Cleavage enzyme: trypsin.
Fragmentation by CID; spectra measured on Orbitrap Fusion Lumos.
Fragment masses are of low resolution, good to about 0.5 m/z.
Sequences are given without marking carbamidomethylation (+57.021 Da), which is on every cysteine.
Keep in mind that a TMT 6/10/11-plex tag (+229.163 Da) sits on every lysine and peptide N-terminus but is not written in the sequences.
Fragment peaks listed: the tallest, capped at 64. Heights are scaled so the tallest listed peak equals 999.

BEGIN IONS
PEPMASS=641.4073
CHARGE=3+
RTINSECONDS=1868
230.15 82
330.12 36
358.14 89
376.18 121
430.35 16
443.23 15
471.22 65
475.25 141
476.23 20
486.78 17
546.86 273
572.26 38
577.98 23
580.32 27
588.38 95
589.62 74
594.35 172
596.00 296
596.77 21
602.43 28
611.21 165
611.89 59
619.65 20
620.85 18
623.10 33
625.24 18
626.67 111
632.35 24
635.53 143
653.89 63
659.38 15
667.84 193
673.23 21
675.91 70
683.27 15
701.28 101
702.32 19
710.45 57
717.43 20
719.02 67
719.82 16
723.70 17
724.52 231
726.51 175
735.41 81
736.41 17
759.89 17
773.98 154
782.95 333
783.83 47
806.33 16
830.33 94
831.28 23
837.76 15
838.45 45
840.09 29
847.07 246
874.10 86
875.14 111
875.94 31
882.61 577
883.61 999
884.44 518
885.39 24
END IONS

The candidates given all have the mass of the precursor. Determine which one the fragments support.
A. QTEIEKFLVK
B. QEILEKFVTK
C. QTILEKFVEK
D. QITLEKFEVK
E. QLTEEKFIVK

Choice E (QLTEEKFIVK).

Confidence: high, 99%
What each peak is: y9++ = 782.95, y5++ = 546.86, b8++ = 724.52, b7++ = 667.84, y8++ = 726.51, b6++ = 594.35, y6++ = 611.21, b9++ or y9-H2O++ = 773.98, prec-H2O+++ = 635.53, y2 = 475.25, y1 = 376.18, b4 = 701.28, y3 = 588.38, b5 = 830.33, b1 = 358.14, y4 = 735.41, y7++ = 675.91, b2 = 471.22, b3 = 572.26, a1 = 330.12, b5 iso1 = 831.28, y2 iso1 = 476.23, b4 iso1 = 702.32, y4 iso1 = 736.41